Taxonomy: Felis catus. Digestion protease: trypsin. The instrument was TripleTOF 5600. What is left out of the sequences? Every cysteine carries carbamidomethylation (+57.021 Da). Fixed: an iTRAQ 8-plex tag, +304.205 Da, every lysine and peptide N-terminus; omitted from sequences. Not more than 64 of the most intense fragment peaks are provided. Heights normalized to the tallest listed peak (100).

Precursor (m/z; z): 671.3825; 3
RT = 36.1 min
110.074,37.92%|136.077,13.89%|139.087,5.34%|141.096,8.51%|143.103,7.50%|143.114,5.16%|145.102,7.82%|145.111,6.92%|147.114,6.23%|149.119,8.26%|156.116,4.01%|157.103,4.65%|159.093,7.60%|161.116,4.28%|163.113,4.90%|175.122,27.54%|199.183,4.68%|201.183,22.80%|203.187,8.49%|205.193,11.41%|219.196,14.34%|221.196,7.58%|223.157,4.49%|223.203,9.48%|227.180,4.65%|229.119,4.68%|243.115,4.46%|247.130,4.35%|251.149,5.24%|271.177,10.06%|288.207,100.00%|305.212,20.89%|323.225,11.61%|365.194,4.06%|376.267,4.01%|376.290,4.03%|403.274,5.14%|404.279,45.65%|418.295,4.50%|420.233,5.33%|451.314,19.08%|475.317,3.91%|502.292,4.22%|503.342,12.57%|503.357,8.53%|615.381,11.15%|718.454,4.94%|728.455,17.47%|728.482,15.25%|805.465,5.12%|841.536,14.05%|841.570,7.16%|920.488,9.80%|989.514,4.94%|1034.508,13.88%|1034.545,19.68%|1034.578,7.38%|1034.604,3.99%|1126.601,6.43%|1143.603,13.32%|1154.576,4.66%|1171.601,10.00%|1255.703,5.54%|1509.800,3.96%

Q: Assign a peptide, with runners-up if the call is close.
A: VVTGGSDNHLILVDLR
Confidence in the match: almost certain

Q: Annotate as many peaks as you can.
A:
ion	m/z
H immonium	110.07
y1	175.12
int(HL-28)	223.16
int(DL)	229.12
int(HL)	251.15
y2-17	271.18
y2	288.21
cleaved tag	305.21
int(NHL)	365.19
a1	376.29
b1	404.28
y4	502.29
b2	503.36
y5	615.38
b5	718.45
y6	728.46
b6	805.47
y7	841.54
b7	920.49
b8	1034.55
a9	1143.60
b9-17	1154.58
b9	1171.60
y14	1509.80

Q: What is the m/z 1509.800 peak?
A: m/z 1509.800 = y14; the last 14 residues (TGGSDNHLILVDLR), charge 1+.

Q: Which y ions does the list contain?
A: y1, y2, y4, y5, y6, y7 and y14.

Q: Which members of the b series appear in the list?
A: b1, b2, b5, b6, b7, b8 and b9.